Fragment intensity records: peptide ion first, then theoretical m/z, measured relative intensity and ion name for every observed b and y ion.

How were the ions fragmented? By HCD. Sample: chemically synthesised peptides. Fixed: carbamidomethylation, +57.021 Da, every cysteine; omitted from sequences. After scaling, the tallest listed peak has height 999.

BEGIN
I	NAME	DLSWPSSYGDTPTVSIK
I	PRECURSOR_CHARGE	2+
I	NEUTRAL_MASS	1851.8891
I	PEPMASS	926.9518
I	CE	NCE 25
    m/z: 147.113; y: 20; ion: y1
    m/z: 229.118; y: 90; ion: b2
    m/z: 260.197; y: 20; ion: y2
    m/z: 316.150; y: 220; ion: b3
    m/z: 347.229; y: 110; ion: y3
    m/z: 502.230; y: 40; ion: b4
    m/z: 599.282; y: 20; ion: b5
    m/z: 644.398; y: 100; ion: y6
    m/z: 676.341; y: 819; ion: y13^2
    m/z: 745.445; y: 80; ion: y7
    m/z: 769.380; y: 320; ion: y14^2
    m/z: 812.896; y: 20; ion: y15^2
    m/z: 860.472; y: 30; ion: y8
    m/z: 917.494; y: 170; ion: y9
    m/z: 936.410; y: 10; ion: b8
    m/z: 1080.557; y: 100; ion: y10
    m/z: 1167.589; y: 70; ion: y11
    m/z: 1254.621; y: 80; ion: y12
    m/z: 1351.674; y: 999; ion: y13
    m/z: 1537.753; y: 10; ion: y14
END

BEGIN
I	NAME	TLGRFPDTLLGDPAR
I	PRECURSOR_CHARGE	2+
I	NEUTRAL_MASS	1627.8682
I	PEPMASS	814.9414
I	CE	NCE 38
    m/z: 175.119; y: 260; ion: y1
    m/z: 215.139; y: 50; ion: b2
    m/z: 343.209; y: 999; ion: y3
    m/z: 428.262; y: 80; ion: b4
    m/z: 515.257; y: 20; ion: y5
    m/z: 575.330; y: 20; ion: b5
    m/z: 628.341; y: 20; ion: y6
    m/z: 787.410; y: 180; ion: b7
    m/z: 842.473; y: 100; ion: y8
    m/z: 888.457; y: 20; ion: b8
    m/z: 957.500; y: 20; ion: y9
    m/z: 1001.541; y: 20; ion: b9
    m/z: 1054.553; y: 90; ion: y10
    m/z: 1114.625; y: 20; ion: b10
    m/z: 1171.647; y: 10; ion: b11
    m/z: 1201.621; y: 50; ion: y11
    m/z: 1286.674; y: 350; ion: b12
END

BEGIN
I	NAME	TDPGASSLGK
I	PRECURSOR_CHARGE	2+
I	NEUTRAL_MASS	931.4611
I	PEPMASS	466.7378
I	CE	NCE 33
    m/z: 147.113; y: 80; ion: y1
    m/z: 204.134; y: 110; ion: y2
    m/z: 217.082; y: 170; ion: b2
    m/z: 317.218; y: 40; ion: y3
    m/z: 358.701; y: 999; ion: y8^2
    m/z: 404.250; y: 60; ion: y4
    m/z: 416.214; y: 20; ion: y9^2
    m/z: 491.282; y: 90; ion: y5
    m/z: 562.320; y: 130; ion: y6
    m/z: 619.341; y: 529; ion: y7
    m/z: 716.394; y: 440; ion: y8
END

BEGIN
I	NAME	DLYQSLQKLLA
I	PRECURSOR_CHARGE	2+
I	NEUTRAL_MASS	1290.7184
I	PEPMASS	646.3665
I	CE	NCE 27
    m/z: 203.139; y: 320; ion: y2
    m/z: 229.118; y: 180; ion: b2
    m/z: 316.223; y: 20; ion: y3
    m/z: 392.182; y: 120; ion: b3
    m/z: 444.318; y: 90; ion: y4
    m/z: 450.779; y: 20; ion: y8^2
    m/z: 488.759; y: 999; ion: b8^2
    m/z: 520.240; y: 100; ion: b4
    m/z: 532.311; y: 60; ion: y9^2
    m/z: 545.301; y: 170; ion: b9^2
    m/z: 572.377; y: 60; ion: y5
    m/z: 601.843; y: 40; ion: b10^2
    m/z: 607.272; y: 70; ion: b5
    m/z: 685.461; y: 50; ion: y6
    m/z: 720.356; y: 120; ion: b6
    m/z: 772.493; y: 160; ion: y7
    m/z: 848.415; y: 310; ion: b7
    m/z: 900.551; y: 90; ion: y8
    m/z: 976.510; y: 350; ion: b8
    m/z: 1063.615; y: 50; ion: y9
    m/z: 1089.594; y: 689; ion: b9
    m/z: 1202.678; y: 10; ion: b10
END

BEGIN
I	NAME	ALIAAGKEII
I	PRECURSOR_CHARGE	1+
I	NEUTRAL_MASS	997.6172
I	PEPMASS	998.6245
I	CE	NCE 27
    m/z: 185.128; y: 50; ion: b2
    m/z: 298.213; y: 130; ion: b3
    m/z: 369.250; y: 190; ion: b4
    m/z: 440.287; y: 180; ion: b5
    m/z: 497.308; y: 150; ion: b6
    m/z: 502.324; y: 150; ion: y4
    m/z: 559.345; y: 190; ion: y5
    m/z: 625.403; y: 180; ion: b7
    m/z: 630.382; y: 180; ion: y6
    m/z: 701.419; y: 140; ion: y7
    m/z: 754.446; y: 999; ion: b8
    m/z: 814.503; y: 60; ion: y8
    m/z: 867.530; y: 739; ion: b9
END

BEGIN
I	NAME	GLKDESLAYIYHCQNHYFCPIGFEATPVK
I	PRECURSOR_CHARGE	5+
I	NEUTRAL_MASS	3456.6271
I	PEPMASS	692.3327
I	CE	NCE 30
    m/z: 147.113; y: 80; ion: y1
    m/z: 246.181; y: 20; ion: y2
    m/z: 343.234; y: 509; ion: y3
    m/z: 396.219; y: 50; ion: y7^2
    m/z: 407.719; y: 10; ion: b8^2
    m/z: 414.235; y: 70; ion: b4
    m/z: 444.282; y: 100; ion: y4
    m/z: 515.319; y: 280; ion: y5
    m/z: 543.277; y: 20; ion: b5
    m/z: 630.309; y: 110; ion: b6
    m/z: 643.969; y: 140; ion: b16^3
    m/z: 644.361; y: 280; ion: y6
    m/z: 683.347; y: 10; ion: y12^2
    m/z: 695.854; y: 10; ion: b12^2
    m/z: 698.323; y: 160; ion: b17^3
    m/z: 743.393; y: 80; ion: b7
    m/z: 747.346; y: 220; ion: b18^3
    m/z: 800.689; y: 579; ion: b19^3
    m/z: 814.430; y: 90; ion: b8
    m/z: 848.451; y: 999; ion: y8
    m/z: 889.742; y: 40; ion: b22^3
    m/z: 890.430; y: 60; ion: y15^2
    m/z: 896.920; y: 50; ion: b15^2
    m/z: 965.449; y: 90; ion: b16^2
    m/z: 977.494; y: 60; ion: b9
    m/z: 1046.981; y: 20; ion: b17^2
    m/z: 1058.588; y: 20; ion: y10
    m/z: 1120.515; y: 60; ion: b18^2
    m/z: 1200.530; y: 40; ion: b19^2
END

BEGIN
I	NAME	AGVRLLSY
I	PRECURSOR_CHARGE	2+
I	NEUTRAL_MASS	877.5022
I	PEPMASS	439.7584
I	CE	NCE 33
    m/z: 129.066; y: 30; ion: b2
    m/z: 182.081; y: 999; ion: y1
    m/z: 269.113; y: 370; ion: y2
    m/z: 384.235; y: 270; ion: b4
    m/z: 497.319; y: 240; ion: b5
    m/z: 610.404; y: 480; ion: b6
    m/z: 651.382; y: 100; ion: y5
    m/z: 697.436; y: 350; ion: b7
    m/z: 750.451; y: 100; ion: y6
    m/z: 807.472; y: 170; ion: y7
END